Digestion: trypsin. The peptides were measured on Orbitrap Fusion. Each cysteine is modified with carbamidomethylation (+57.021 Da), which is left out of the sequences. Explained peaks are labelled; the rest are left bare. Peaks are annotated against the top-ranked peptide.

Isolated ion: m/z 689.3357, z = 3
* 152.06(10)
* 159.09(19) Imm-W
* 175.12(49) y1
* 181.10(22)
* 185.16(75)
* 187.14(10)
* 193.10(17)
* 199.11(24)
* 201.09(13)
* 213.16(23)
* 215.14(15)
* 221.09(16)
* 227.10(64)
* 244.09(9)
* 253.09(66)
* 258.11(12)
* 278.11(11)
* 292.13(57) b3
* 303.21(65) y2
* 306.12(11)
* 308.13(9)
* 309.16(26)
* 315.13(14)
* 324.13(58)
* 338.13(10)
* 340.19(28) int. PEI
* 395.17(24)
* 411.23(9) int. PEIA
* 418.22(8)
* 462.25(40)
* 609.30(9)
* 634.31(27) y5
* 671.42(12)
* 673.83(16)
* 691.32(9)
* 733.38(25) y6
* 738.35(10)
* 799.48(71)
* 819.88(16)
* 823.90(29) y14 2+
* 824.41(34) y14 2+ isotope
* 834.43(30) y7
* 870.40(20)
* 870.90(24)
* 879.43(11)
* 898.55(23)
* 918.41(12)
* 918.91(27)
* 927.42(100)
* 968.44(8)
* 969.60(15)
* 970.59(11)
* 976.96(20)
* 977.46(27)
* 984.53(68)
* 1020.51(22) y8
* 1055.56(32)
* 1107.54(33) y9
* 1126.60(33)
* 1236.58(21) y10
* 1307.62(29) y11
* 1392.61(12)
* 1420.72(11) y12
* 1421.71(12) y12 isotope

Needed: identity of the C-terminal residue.
R, that is, arginine.

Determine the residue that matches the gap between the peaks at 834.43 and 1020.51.
Measured gap 186.08 versus residue mass 186.08: a match to tryptophan (W).

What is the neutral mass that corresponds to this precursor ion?
2064.985 Da = 3 × (m/z − 1.00728).

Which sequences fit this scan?
AGYQPEIAESWTVSEDKR
ID confidence: high, 90%
Other possibilities: IVNTYEERQELNDWTR - very low, 5%

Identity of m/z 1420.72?
m/z 1420.72 is assigned as y12, that is, the last 12 residues (IAESWTVSEDKR), charge 1+.

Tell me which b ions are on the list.
b3.

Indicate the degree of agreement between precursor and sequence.
The calculated value is m/z 689.3324, and the resulting error is +4.8 ppm.

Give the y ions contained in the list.
y1, y2, y5, y6, y7, y8, y9, y10, y11, y12 and y14.